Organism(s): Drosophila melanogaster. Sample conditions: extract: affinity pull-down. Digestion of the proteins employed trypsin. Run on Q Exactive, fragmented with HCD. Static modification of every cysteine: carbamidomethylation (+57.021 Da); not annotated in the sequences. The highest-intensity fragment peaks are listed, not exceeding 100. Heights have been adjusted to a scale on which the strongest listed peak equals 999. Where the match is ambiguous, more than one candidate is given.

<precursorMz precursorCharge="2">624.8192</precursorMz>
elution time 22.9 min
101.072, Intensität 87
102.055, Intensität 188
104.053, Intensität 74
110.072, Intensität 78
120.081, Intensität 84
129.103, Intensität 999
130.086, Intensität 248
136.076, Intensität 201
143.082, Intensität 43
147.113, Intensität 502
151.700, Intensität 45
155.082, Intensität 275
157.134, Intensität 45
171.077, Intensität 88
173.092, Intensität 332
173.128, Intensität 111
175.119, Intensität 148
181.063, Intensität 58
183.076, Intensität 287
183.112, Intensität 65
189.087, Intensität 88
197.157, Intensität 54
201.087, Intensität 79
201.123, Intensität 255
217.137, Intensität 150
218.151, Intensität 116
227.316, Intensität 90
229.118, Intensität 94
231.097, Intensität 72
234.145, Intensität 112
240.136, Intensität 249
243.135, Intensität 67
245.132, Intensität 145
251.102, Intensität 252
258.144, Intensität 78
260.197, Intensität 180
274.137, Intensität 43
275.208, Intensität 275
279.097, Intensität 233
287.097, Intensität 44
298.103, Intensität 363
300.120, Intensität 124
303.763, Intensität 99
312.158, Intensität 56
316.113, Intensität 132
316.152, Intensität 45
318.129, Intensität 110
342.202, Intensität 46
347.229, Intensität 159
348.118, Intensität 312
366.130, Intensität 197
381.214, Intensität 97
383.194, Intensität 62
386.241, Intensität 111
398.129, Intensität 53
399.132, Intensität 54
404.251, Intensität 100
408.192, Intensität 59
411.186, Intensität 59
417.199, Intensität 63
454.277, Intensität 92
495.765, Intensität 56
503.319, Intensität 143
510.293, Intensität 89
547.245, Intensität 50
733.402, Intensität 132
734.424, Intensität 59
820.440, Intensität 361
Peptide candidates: {"EADLSTEVEKK": "99%"}
PTMs: none; Precursor mass error: -0.5 ppm; Share of listed intensity explained: 47%; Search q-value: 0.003; Source protein: Lissencephaly-1 homolog (Lis-1, Q7KNS3); Protein positions: 36-46; Species: Drosophila melanogaster; Observed mass: 1247.624 Da; Order not shown by the fragments: E1-A2, T6-E7
Matched peaks: 147.113 = y1, 275.208 = y2, 404.251 = y3, 503.319 = y4, 733.402 = y6, 820.440 = y7, 201.087 = b2, 316.113 = b3, 129.103 = y1-H2O, 130.086 = y1-NH3, 386.241 = y3-H2O, 183.076 = b2-H2O, 298.103 = b3-H2O, 411.186 = b4-H2O, 102.055 = a1, 173.092 = a2, 300.120 = int(STE-H2O), 316.152 = int(DLS), 318.129 = int(STE), 417.199 = int(DLST)